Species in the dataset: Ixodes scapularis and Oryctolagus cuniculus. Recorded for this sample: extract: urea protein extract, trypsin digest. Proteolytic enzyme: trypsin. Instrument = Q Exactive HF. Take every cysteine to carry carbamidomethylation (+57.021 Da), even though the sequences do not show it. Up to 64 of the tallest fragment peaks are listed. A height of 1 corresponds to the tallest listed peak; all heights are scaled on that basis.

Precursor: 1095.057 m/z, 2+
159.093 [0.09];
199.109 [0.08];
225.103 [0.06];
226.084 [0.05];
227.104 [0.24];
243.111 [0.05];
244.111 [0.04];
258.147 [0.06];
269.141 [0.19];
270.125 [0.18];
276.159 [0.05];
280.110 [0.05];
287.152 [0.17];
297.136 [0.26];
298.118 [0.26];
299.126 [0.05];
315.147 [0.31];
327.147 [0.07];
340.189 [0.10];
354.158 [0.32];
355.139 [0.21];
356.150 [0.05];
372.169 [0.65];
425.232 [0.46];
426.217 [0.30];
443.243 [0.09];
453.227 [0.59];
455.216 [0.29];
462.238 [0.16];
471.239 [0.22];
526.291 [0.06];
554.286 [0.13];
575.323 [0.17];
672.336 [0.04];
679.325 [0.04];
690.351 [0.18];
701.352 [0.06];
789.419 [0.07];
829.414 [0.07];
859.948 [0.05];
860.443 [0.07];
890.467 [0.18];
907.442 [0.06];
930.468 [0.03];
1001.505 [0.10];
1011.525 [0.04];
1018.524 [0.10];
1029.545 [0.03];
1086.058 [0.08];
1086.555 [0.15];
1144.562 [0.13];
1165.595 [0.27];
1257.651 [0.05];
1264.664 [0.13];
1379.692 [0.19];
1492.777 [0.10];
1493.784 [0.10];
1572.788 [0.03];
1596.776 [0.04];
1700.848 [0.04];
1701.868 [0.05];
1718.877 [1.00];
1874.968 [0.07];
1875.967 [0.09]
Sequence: QWGVPEIDVFQTVDLWEK
Probability correct: 99%
Modified residues: none
Formula: C103H149N23O30
Calculated mass: 2188.0841 Da
Share of listed intensity explained: 79%
Neutral mass: 2188.099 Da
Residues whose order the peaks leave open: Q1-W2, P5-E6, E17-K18
Peak annotations: 276.159 y2 | 462.238 y3 | 575.323 y4 | 690.351 y5 | 789.419 y6 | 890.467 y7 | 1018.524 y8 | 1165.595 y9 | 1264.664 y10 | 1379.692 y11 | 1492.777 y12 | 1718.877 y14 | 859.948 y14^2 | 1874.968 y16 | 315.147 b2 | 372.169 b3 | 471.239 b4 | 258.147 y2-18 | 672.336 y5-18 | 1001.505 y8-17 | 297.136 b2-18 | 298.118 b2-17 | 354.158 b3-18 | 355.139 b3-17 | 453.227 b4-18 | 679.325 b6-18 | 907.442 b8-18 | 1596.776 b14-18 | 287.152 a2 | 443.243 a4 | 1086.058 p-18^2 | 199.109 int PE-28 | 227.104 int PE | 244.111 int WG | 340.189 int PEI | 455.216 int PEID | 554.286 int PEIDV | 701.352 int PEIDVF | 159.093 imm(W) | 860.443 y14^2 13C | 1086.555 p-18^2 13C | 1493.784 y12 13C | 1875.967 y16 13C